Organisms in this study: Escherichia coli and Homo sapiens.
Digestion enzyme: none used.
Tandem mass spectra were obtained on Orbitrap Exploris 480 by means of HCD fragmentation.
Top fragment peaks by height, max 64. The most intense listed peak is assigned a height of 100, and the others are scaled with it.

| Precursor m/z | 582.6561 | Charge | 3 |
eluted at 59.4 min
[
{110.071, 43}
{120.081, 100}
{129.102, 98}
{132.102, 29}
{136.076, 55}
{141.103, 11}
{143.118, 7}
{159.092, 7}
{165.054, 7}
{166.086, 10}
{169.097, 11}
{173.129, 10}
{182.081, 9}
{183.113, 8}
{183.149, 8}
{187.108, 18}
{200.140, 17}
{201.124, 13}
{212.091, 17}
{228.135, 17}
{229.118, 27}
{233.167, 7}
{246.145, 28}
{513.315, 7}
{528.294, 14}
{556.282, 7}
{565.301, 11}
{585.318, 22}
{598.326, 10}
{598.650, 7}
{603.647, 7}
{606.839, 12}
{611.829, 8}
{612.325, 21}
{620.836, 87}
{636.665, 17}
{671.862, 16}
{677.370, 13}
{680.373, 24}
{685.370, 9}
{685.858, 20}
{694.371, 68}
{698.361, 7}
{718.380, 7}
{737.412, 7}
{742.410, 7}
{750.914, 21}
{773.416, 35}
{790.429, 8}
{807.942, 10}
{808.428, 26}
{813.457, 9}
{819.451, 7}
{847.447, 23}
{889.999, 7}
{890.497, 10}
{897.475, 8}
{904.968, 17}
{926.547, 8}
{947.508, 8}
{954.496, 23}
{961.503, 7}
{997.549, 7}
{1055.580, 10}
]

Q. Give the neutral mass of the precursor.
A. 1744.946 Da, from (m/z − 1.00728) × 3.

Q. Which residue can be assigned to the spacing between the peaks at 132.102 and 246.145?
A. Gap of 114.043 observed, consistent with residue mass 114.043 for asparagine (N).

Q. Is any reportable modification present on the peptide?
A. The answer is no.

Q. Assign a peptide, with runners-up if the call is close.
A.
1. RKEVKGDLENAFLNL (confidence 98%)

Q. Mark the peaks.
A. y1 132.102 | y2 246.145 | b4 513.315 | b7 813.457 | b8 926.547 | b9 1055.580 | b9²⁺ 528.294 | b10²⁺ 585.318 | b11²⁺ 620.836 | b12²⁺ 694.371 | b13²⁺ 750.914 | b14²⁺ 807.942 | y2-H2O 228.135 | y2-NH3 229.118 | b11-H2O²⁺ 611.829 | b11-NH3²⁺ 612.325 | b12-H2O²⁺ 685.370 | b12-NH3²⁺ 685.858 | Imm-F 120.081

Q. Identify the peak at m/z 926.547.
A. m/z 926.547: b8, the first 8 residues (RKEVKGDL), charge 1+.

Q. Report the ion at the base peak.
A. The peak at m/z 120.081 is the ion Imm-F, which here means the immonium ion of phenylalanine.